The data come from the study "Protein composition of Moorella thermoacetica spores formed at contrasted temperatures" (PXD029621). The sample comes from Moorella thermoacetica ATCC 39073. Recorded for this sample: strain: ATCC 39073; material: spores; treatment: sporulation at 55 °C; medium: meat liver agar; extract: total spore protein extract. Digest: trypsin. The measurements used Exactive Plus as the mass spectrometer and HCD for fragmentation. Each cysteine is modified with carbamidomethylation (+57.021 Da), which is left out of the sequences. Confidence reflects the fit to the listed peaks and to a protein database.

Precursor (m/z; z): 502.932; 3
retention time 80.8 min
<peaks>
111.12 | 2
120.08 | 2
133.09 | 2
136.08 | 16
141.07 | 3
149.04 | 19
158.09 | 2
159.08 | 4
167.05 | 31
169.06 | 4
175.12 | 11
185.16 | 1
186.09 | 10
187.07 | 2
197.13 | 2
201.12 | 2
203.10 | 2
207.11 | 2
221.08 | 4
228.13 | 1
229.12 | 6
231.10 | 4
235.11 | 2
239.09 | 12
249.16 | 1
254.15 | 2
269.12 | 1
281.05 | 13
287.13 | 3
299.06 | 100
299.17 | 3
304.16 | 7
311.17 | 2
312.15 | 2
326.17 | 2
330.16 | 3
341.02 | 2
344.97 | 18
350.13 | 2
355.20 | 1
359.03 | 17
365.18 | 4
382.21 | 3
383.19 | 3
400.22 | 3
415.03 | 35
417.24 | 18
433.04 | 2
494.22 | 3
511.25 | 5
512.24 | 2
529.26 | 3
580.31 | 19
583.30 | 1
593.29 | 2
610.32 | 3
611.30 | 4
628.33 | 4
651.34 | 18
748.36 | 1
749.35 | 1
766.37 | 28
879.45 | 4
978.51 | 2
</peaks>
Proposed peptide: ANLTEVIDAYLER - 0.99
Mods: none
Calculated mass: 1505.7726 Da
Backbone bonds with an ion: 11 of 12
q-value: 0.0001
Neutral mass: 1505.774 Da
Residues the ladder does not order: A1-N2
Identified fragments: Imm-Y at 136.08 | a2 at 158.09 | b2-NH3 at 169.06 | y1 at 175.12 | b2 at 186.09 | y2-NH3 at 287.13 | b3 at 299.17 | y2 at 304.16 | int TEV-H2O at 312.15 | int TEV at 330.16 | int DAY at 350.13 | b4-H2O at 382.21 | b4-NH3 at 383.19 | b4 at 400.22 | y3 at 417.24 | b5-H2O at 511.25 | b5 at 529.26 | y4 at 580.31 | b6-H2O at 610.32 | b6-NH3 at 611.30 | b6 at 628.33 | y5 at 651.34 | y6-H2O at 748.36 | y6-NH3 at 749.35 | y6 at 766.37 | y7 at 879.45 | y8 at 978.51